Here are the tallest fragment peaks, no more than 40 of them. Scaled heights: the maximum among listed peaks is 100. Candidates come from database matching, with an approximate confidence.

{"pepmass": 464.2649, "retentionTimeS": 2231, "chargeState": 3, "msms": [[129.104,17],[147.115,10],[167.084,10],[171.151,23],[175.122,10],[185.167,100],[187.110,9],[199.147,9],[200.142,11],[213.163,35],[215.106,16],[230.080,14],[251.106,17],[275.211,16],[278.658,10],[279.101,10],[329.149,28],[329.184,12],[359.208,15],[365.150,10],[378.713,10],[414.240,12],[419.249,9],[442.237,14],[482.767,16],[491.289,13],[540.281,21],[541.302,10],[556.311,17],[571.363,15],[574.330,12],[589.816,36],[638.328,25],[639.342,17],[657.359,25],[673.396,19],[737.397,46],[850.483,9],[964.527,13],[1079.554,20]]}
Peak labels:
129.104 y1-H2O+
147.115 y1+
171.151 int. VV-CO
185.167 a2+
187.110 int. VD-CO
199.147 int. VV
213.163 b2+
215.106 int. VD
230.080 int. DN
275.211 y2+
329.149 int. VDN
442.237 int. VDNI
482.767 y8++
491.289 y4+
540.281 y9++
541.302 b5+
574.330 y5-CH4SO+
589.816 y10++
638.328 y5+
673.396 y6-CH4SO+
737.397 y6+
850.483 y7+
964.527 y8+
1079.554 y9+
Sequence: IVVDNIVM(+15.99)SEKK
Confidence: confident, 99%
Other possibilities: -
PTMs: oxidation on M8
Calculated monoisotopic mass: 1389.7538 Da
Mass error: +13.7 ppm
Intensity explained: 72%
Cleavages seen: 9 of 11
Observed mass: 1389.773 Da

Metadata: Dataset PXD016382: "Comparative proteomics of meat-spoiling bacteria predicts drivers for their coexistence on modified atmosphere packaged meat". Sample conditions: material: bacterial cells; medium: meat simulation medium; time: exponential growth phase. Proteins were subjected to digestion with trypsin. Spectra were recorded on Q Exactive HF-X using HCD fragmentation.